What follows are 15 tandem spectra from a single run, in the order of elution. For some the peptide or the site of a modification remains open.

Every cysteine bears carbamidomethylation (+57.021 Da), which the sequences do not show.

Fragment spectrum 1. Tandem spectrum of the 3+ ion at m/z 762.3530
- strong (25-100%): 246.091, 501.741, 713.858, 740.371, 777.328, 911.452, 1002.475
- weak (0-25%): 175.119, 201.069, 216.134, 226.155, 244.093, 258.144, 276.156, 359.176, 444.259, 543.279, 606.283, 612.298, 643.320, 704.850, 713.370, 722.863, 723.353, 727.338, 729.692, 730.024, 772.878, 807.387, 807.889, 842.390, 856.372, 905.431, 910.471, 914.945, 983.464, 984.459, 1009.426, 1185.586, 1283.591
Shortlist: not identified

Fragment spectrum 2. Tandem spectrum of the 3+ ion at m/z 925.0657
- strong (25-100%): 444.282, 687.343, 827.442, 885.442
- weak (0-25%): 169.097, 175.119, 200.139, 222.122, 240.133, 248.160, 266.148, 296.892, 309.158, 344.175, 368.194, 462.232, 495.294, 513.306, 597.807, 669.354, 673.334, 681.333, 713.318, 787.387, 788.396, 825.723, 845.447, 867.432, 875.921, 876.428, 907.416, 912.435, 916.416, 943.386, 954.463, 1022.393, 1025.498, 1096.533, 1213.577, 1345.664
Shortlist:
- AKPAAQSEEETATS(+79.97)PAAS(+79.97)PTPQSAER picked at isotope +1 [75%]
- AKPAAQSEEETAT(+79.97)SPAAS(+79.97)PTPQSAER picked at isotope +1 [10%]
The fragments leave the site open.
Peak identities (first sequence): 175.119 [y1 +R], 462.232 [y4 +SAE], 687.343 [y6 +PQ], 344.175 [y6++], 788.396 [y7 +T], 885.442 [y8 +P], 200.139 [b2 +AK], 912.435 [b9], 1213.577 [b12 +ETA], 867.432 [y8-H2O], 954.463 [y9-H3PO4], 1025.498 [y10-H3PO4], 1096.533 [y11-H3PO4], 240.133 [PAA internal], 368.194 [PAAQ internal]

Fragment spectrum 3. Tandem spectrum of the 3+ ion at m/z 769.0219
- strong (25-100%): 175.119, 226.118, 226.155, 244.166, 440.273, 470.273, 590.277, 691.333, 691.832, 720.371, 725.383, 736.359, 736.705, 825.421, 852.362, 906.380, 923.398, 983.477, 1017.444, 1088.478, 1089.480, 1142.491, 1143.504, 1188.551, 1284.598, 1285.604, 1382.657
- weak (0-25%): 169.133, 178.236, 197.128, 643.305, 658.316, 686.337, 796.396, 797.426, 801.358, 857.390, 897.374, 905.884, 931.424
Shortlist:
- RQSES(+79.97)IAAPPVASEDMDKHR picked at isotope +1 [55%]
- RQS(+79.97)ESIAAPPVASEDMDKHR picked at isotope +1 [35%]
The fragments leave the site open.
Peak identities (first sequence): 175.119 [y1 +R], 440.273 [y3 +KH], 686.337 [y5 +MD], 1017.444 [y8 +SED], 1088.478 [y9 +A], 1284.598 [y11 +PV], 691.333 [y12++ +P], 852.362 [b7], 923.398 [b8 +A], 825.421 [b8-H3PO4], 906.380 [b8-NH3], 691.832 [y12++ isotope], 1089.480 [y9 isotope], 1285.604 [y11 isotope]

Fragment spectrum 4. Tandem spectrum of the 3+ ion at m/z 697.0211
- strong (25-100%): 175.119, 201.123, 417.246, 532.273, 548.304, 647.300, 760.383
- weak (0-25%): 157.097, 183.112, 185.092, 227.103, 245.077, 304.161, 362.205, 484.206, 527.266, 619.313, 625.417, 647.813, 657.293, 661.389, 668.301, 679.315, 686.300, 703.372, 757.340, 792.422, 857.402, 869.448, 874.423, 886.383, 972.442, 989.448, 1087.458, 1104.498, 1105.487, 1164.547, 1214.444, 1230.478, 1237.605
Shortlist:
- SPSDLSPESPVLSS(+79.97)PPKRK picked at isotope +1 [20%]
- PNEAEKLST(+79.97)VWKAHIER picked at isotope +1 [10%]
- SPSDLS(+79.97)PESPVLSSPPKRK picked at isotope +1 [10%]
- SPSDLSPES(+79.97)PVLSSPPKRK picked at isotope +1 [5%]
Peak identities (first sequence): 625.417 [y5], 792.422 [y6 +S(+79.97)], 185.092 [b2 +SP], 157.097 [a2]

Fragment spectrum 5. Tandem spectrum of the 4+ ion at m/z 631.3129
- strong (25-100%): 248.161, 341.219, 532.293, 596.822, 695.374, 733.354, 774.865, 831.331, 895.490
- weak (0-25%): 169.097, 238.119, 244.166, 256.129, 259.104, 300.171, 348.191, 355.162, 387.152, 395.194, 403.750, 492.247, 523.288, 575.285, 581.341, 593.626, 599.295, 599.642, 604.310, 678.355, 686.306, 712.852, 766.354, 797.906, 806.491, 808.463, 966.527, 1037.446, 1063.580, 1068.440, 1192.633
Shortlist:
- ELEEKSAT(+79.97)PPPAEPASLPQEPPK [75%]
- ELEEKS(+79.97)ATPPPAEPASLPQEPPK [15%]
The fragments leave the site open.
Peak identities (first sequence): 244.166 [y2 +PK], 341.219 [y3 +P], 695.374 [y6 +PQE], 348.191 [y6++], 808.463 [y7 +L], 895.490 [y8 +S], 966.527 [y9 +A], 1063.580 [y10 +P], 532.293 [y10++], 1192.633 [y11 +E], 523.288 [y10-H2O++], 169.097 [PA internal], 238.119 [PAS-H2O internal], 256.129 [PAS internal], 355.162 [PQE internal], 395.194 [PPAE internal], 492.247 [PPPAE internal]

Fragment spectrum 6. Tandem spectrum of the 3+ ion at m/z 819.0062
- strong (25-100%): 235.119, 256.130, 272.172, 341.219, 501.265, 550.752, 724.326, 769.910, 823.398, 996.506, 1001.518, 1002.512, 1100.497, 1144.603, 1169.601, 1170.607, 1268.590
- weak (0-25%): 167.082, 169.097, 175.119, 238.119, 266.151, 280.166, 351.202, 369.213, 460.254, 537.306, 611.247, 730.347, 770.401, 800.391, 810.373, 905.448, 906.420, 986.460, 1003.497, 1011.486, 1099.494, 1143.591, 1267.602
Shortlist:
- TDHGAEIVY(+79.97)KS(+79.97)PVVS(+79.97)GDTSPR [80%]
Peak identities: 175.119 [y1 +R], 272.172 [y2 +P], 460.254 [y4 +TS], 611.247 [b6], 724.326 [b7 +I], 823.398 [b8 +V], 800.391 [y8-H3PO4], 996.506 [y10-H3PO4], 730.347 [b13-H3PO4++]

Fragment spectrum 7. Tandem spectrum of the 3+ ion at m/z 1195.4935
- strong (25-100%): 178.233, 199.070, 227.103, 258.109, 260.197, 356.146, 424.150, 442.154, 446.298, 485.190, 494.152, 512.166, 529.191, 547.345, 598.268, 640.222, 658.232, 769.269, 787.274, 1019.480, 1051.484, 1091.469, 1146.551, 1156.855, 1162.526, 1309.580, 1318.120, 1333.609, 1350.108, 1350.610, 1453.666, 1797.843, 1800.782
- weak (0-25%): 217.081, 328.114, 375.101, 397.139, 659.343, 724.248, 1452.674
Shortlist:
- ESES(+79.97)DQEPEEEIGM(+15.99)TSEKNDETESTETSVLK picked at isotope +1 [65%]
- ES(+79.97)ESDQEPEEEIGM(+15.99)TSEKNDETESTETSVLK picked at isotope +1 [25%]
The fragments leave the site open.
Peak identities (first sequence): 260.197 [y2 +LK], 446.298 [y4 +SV], 547.345 [y5 +T], 1452.674 [y13], 1051.484 [y19++], 1350.108 [y24++], 217.081 [b2 +ES], 1019.480 [y19-CH4SO++], 199.070 [b2-H2O], 328.114 [b3-H2O], 658.232 [b6-H3PO4], 787.274 [b7-H3PO4], 356.146 [EPE internal], 485.190 [EPEE internal], 598.268 [PEEEI internal], 1350.610 [y24++ isotope], 1453.666 [y13 isotope]

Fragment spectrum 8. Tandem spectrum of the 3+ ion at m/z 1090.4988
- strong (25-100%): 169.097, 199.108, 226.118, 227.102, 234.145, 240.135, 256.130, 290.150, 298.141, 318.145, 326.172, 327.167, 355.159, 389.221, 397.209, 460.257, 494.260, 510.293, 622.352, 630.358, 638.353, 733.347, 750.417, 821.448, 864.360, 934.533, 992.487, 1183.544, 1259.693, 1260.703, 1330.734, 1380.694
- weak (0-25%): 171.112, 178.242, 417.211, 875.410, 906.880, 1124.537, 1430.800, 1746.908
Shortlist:
- M(+15.99)EGKGDVMSTACGT(+79.97)PGYVAPEVLAQKPYSK picked at isotope +2 [35%]
- MEGKGDVM(+15.99)S(+79.97)TACGTPGYVAPEVLAQKPYSK picked at isotope +2 [30%]
- M(+15.99)EGKGDVMS(+79.97)TACGTPGYVAPEVLAQKPYSK picked at isotope +2 [15%]
- M(+15.99)EGKGDVMST(+79.97)ACGTPGYVAPEVLAQKPYSK picked at isotope +2 [10%]
The fragments leave the site open.
Peak identities (first sequence): 234.145 [y2 +SK], 397.209 [y3 +Y], 199.108 [y3++], 494.260 [y4 +P], 622.352 [y5 +K], 750.417 [y6 +Q], 821.448 [y7 +A], 934.533 [y8 +L], 1259.693 [y11 +PEV], 630.358 [y11++], 1330.734 [y12 +A], 1746.908 [y16], 864.360 [b8], 298.141 [APE internal], 318.145 [VMS internal], 326.172 [PEV internal], 417.211 [PGYV internal], 510.293 [PEVLA internal], 638.353 [PEVLAQ internal], 1260.703 [y11 isotope]

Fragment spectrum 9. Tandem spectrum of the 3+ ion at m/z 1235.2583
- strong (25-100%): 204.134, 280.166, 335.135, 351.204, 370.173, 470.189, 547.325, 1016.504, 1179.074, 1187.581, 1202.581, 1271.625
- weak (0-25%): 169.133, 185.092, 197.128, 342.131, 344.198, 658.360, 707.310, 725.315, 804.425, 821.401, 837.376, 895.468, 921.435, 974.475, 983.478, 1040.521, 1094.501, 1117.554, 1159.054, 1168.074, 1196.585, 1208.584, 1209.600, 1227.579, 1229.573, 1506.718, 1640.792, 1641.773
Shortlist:
- EGS(+79.97)PLKEESLAREDSPLGSPGSQPGTPDEQPVFGK picked at isotope +1 [25%]
- EGSPLKEESLAREDS(+79.97)PLGSPGSQPGTPDEQPVFGK picked at isotope +1 [15%]
- EGSPLKEESLAREDSPLGS(+79.97)PGSQPGTPDEQPVFGK picked at isotope +1 [10%]
The fragments leave the site open.
Peak identities (first sequence): 204.134 [y2 +GK], 351.204 [y3 +F], 547.325 [y5 +PV], 804.425 [y7 +EQ], 1016.504 [y9 +PD], 1117.554 [y10 +T], 1271.625 [y12 +PG], 1640.792 [y16], 658.360 [y6-NH3], 169.133 [PV-CO internal], 185.092 [SP internal], 197.128 [PV internal], 342.131 [PDE internal], 344.198 [PVF internal], 370.173 [PGSQ internal], 470.189 [PDEQ internal]

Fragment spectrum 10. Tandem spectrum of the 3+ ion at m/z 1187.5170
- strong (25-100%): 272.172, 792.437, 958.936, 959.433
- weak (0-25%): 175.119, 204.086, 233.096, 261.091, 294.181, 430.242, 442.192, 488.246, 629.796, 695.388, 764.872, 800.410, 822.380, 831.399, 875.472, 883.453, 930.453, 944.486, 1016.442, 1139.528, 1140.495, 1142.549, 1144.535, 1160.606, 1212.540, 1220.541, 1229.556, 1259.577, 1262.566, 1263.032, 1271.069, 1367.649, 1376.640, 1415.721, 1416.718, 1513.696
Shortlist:
- KGTTPSDLT(+79.97)PDDS(+79.97)PLQSFPASPT(+79.97)STPPPAPASR [60%]
- KGTTPSDLT(+79.97)PDDSPLQS(+79.97)FPASPT(+79.97)STPPPAPASR [15%]
The fragments leave the site open.
Peak identities (first sequence): 175.119 [y1 +R], 430.242 [y4 +PAS], 695.388 [y7 +PPA], 792.437 [y8 +P], 629.796 [y12++], 1513.696 [y15 +PAS], 800.410 [b8], 875.472 [y9-H2O], 1160.606 [y12-H3PO4], 1415.721 [y15-H3PO4], 822.380 [y16-NH3++], 883.453 [b9-H3PO4], 1416.718 [y15-H3PO4 isotope]

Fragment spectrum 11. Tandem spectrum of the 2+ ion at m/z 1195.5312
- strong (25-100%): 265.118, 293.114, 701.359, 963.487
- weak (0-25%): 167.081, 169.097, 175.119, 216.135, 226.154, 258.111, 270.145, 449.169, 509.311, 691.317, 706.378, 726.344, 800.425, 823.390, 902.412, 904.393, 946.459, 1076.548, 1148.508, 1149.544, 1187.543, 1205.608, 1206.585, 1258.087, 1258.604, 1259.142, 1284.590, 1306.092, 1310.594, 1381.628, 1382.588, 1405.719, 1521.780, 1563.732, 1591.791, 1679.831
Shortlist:
- QNSAT(+79.97)ESADSIEIYVPEAQTR picked at isotope +1 [30%]
- QNSATES(+79.97)ADSIEIYVPEAQTR picked at isotope +1 [20%]
- QNS(+79.97)ATESADSIEIYVPEAQTR picked at isotope +1 [20%]
- QN(+0.98)SATES(+79.97)ADSIEIYVPEAQTR [10%]
Peak identities (first sequence): 175.119 [y1 +R], 701.359 [y6], 800.425 [y7 +V], 963.487 [y8 +Y], 1205.608 [y10 +EI], 1405.719 [y12 +SI], 1591.791 [y14 +AD], 946.459 [y8-NH3]

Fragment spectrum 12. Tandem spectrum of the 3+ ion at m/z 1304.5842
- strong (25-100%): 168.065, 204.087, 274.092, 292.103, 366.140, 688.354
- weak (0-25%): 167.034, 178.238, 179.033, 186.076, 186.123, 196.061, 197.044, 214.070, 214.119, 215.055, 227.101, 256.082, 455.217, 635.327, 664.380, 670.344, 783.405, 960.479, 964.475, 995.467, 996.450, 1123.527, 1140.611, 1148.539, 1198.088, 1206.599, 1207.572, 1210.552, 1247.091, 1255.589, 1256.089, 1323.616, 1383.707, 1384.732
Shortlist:
- NVTESSSFSGGDNPHVLYS(+79.97)PEFRISGAPDKYESEK picked at isotope +1 [20%]
- NVTESSSFSGGDN(+0.98)PHVLY(+79.97)SPEFRISGAPDKYESEK [5%]
- NVTESSSFSGGDNPHVLY(+79.97)SPEFRISGAPDKYESEK picked at isotope +1 [5%]
Peak identities (first sequence): 995.467 [y8], 1123.527 [y10 +GA], 1210.552 [y11 +S], 1148.539 [y19++], 1198.088 [y20++ +V], 214.119 [b2 +NV], 186.123 [a2]

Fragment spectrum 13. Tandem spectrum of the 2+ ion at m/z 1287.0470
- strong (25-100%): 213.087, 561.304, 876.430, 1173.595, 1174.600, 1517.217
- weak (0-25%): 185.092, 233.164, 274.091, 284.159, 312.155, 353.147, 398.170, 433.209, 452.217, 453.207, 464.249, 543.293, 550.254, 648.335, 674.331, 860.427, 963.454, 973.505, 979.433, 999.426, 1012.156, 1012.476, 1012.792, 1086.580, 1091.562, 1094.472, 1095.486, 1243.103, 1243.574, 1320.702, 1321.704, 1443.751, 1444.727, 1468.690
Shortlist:
- YAYFN(+0.98)GCS(+79.97)SPTAPLSPMSPPGYK [50%]
- YAYFNGCSS(+79.97)PTAPLSPMSPPGYK picked at isotope +1 [25%]
- YAYFNGCSSPT(+79.97)APLSPMSPPGYK picked at isotope +1 [10%]
- YAYFNGCS(+79.97)SPTAPLSPMSPPGYK picked at isotope +1 [5%]
Peak identities (first sequence): 464.249 [y4], 561.304 [y5 +P], 648.335 [y6 +S], 876.430 [y8 +PM], 963.454 [y9 +S], 1173.595 [y11 +PL], 398.170 [b3 +YAY]

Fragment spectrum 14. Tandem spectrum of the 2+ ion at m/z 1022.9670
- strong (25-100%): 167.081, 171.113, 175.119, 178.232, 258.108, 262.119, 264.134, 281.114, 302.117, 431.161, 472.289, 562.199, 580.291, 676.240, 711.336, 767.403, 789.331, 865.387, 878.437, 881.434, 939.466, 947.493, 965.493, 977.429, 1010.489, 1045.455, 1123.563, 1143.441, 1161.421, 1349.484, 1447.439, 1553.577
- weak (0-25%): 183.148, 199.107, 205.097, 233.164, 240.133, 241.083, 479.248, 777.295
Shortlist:
- S(+79.97)PPSGSQSLLEGIMTASSSK picked at isotope +1 [80%]
Peak identities: 479.248 [y5], 580.291 [y6 +T], 711.336 [y7 +M], 881.434 [y9 +GI], 1010.489 [y10 +E], 1123.563 [y11 +L], 167.081 [b2-H3PO4], 264.134 [b3-H3PO4]

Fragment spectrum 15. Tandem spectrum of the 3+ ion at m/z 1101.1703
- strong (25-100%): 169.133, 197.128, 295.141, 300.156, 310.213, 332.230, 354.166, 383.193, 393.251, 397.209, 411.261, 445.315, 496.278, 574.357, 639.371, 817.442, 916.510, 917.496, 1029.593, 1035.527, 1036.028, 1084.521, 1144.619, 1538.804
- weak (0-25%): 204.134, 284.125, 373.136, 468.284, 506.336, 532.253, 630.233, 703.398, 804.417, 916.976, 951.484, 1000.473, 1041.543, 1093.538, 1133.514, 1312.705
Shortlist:
- ADLPVITIDPAS(+79.97)PQS(+79.97)PES(+79.97)VDLVNEELKGK [40%]
- ADLPVIT(+79.97)IDPAS(+79.97)PQSPES(+79.97)VDLVNEELKGK [20%]
- ADLPVIT(+79.97)IDPASPQS(+79.97)PES(+79.97)VDLVNEELKGK [20%]
- ADLPVIT(+79.97)IDPAS(+79.97)PQS(+79.97)PESVDLVNEELKGK [10%]
The fragments leave the site open.
Peak identities (first sequence): 204.134 [y2 +GK], 332.230 [y3 +K], 445.315 [y4 +L], 574.357 [y5 +E], 703.398 [y6 +E], 817.442 [y7 +N], 916.510 [y8 +V], 1029.593 [y9 +L], 1144.619 [y10 +D], 300.156 [b3 +ADL], 397.209 [b4 +P], 496.278 [b5 +V], 1312.705 [y12-H3PO4], 1538.804 [y14-H3PO4], 1133.514 [y20-H3PO4++], 468.284 [a5], 284.125 [DPA internal], 310.213 [LPV internal], 373.136 [NEE internal], 411.261 [PVIT internal], 639.371 [PVITID internal]

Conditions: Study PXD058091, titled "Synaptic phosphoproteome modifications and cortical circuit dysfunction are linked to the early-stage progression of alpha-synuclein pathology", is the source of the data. Derived from Mus musculus. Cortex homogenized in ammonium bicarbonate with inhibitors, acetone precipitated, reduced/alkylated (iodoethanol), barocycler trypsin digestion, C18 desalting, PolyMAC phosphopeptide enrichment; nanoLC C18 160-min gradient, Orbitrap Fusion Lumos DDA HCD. Experimental condition: strain: C57; material: sensorimotor cortex homogenate; treatment: monomeric alpha-synuclein (control); time: 3 months post-injection; extract: phosphopeptide enrichment (PolyMAC). Protein digestion was performed with trypsin. Run on Orbitrap Fusion Lumos, fragmented with HCD.